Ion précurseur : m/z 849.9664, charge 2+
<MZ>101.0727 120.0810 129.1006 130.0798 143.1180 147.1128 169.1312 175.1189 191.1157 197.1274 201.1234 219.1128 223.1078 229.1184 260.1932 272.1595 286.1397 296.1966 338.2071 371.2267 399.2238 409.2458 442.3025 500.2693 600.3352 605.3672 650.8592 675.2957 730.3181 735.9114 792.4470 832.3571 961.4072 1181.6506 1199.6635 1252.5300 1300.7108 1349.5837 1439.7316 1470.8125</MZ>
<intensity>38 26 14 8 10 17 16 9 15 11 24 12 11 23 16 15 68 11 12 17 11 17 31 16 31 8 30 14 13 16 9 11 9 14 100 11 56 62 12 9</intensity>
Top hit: DLGITPTVIRDEELK, high
PTMs: none
Calculated monoisotopic mass: 1697.9200 Da
Error: -1.0 ppm
Matched intensity: 56%
Cleavages seen: 8 of 14
From protein: Aminopeptidase like 1 (NPEPL1, F1NSZ4)
Protein positions: 207-221
Order not shown by the fragments: P6-D11
Matched peaks: y_1-H2O = 129.1006, y_1 = 147.1128, a_2 = 201.1234, b_2 = 229.1184, int GIT = 272.1595, b_3 = 286.1397, y_3-H2O = 371.2267, b_4 = 399.2238, b_5 = 500.2693, y_10^2 = 600.3352, y_11^2 = 650.8592, y_13^2 = 735.9114, y_14^2 = 792.4470, b_11 = 1181.6506, y_10 = 1199.6635, y_11 = 1300.7108, b_13 = 1439.7316, y_13 = 1470.8125

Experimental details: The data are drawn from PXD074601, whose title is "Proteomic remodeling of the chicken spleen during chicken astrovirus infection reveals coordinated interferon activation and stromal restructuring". Sample from Gallus gallus. The proteins had been digested by trypsin. Acquired on Q Exactive.